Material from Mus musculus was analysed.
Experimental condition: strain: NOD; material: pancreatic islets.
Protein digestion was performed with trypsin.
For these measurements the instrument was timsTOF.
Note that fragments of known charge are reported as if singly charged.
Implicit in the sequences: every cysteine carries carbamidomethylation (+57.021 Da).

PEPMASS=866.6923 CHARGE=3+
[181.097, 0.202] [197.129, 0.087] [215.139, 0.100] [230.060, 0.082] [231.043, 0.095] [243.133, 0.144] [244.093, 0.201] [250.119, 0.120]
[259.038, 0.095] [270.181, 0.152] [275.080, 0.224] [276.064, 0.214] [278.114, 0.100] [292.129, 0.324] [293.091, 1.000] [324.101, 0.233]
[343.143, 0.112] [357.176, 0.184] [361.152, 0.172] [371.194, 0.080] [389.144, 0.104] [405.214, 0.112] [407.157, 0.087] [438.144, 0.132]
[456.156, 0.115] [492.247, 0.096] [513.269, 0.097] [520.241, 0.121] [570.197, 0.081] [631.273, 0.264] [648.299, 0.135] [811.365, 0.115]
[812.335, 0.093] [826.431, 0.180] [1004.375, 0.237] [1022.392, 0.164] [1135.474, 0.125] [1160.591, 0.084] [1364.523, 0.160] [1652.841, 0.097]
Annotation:
mz,ion
270.181,b3
275.080,y2-H2O
276.064,y2-NH3
293.091,y2
343.143,int(SIC-H2O)
357.176,int(LEN)
361.152,int(SIC)
371.194,int(QLE)
389.144,int(ENY-H2O)
405.214,int(LYQ)
407.157,int(ENY)
438.144,y3-H2O
456.156,y3
492.247,int(SLYQ)
520.241,int(LENY)
570.197,y4
1004.375,b9-H2O
1022.392,b9
1135.474,b10
1364.523,b12-H2O
Top candidate: GIVDQ[+0.9840]CCTSICSLYQLENYCN (low)